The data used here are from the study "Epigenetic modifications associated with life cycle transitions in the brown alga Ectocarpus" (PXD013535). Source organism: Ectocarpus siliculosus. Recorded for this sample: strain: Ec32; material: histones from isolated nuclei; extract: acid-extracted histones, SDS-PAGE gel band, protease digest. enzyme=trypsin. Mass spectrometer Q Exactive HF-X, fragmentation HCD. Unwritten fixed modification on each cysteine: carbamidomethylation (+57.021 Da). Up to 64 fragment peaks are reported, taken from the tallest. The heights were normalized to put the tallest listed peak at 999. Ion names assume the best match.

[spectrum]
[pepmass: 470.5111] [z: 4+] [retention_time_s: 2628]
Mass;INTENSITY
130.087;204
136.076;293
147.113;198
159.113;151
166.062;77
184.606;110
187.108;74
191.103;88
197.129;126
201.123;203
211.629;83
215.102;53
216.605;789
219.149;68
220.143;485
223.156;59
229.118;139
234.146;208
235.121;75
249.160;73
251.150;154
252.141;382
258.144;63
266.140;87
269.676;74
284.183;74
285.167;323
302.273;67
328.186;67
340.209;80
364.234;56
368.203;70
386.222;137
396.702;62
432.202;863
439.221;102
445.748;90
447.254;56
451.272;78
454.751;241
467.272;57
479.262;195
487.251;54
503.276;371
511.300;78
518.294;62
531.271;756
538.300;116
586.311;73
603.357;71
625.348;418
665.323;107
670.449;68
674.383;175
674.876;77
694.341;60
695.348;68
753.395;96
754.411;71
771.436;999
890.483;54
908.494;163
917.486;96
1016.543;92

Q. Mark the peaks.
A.
y1 +K	147.113
y2 +S	234.146
y4 +NV	447.254
y5 +A	518.294
y7 +GV	674.383
y8 +P	771.436
y8^2+	386.222
y9 +H	908.494
y9^2+	454.751
y12^2+ +DII	625.348
y13^2+ +V	674.876
b2 +RQ	285.167
b3 +M[Oxidation]	432.202
b3^2+	216.605
b4 +V	531.271
b4^2+	266.140
y1-NH3	130.087
y8-NH3	754.411
y9-H2O	890.483
y9-H2O^2+	445.748
b3-CH4SO	368.203
b4-CH4SO	467.272
a4	503.276
int(VS-CO)	159.113
int(VS)	187.108
int(DI-CO)	201.123
int(VD)	215.102
int(IH-CO)	223.156
int(DI)	229.118
int(HP)	235.121
int(IH)	251.150
int(VDI)	328.186
int(IIH)	364.234
int(DIIH)	479.262
int(PGVANV)	538.300

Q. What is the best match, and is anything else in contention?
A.
1) RQM[Oxidation]VVDIIHPGVANVSK | confident